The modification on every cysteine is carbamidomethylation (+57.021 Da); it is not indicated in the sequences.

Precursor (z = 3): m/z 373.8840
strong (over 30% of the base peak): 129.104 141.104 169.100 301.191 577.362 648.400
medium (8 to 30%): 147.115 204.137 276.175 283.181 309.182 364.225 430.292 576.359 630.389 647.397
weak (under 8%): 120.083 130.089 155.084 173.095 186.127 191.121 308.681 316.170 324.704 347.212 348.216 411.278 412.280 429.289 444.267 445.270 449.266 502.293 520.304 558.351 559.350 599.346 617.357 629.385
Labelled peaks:
- y1, 147.12
Sequences that fit: {"KVQSMQSALK": "60%"}

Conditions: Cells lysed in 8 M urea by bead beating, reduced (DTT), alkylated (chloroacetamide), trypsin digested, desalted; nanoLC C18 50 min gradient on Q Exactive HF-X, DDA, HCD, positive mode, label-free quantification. Recorded for this sample: material: bacterial cells; medium: meat simulation medium; time: exponential growth phase. The protease here was trypsin. Acquisition: HCD on Q Exactive HF-X.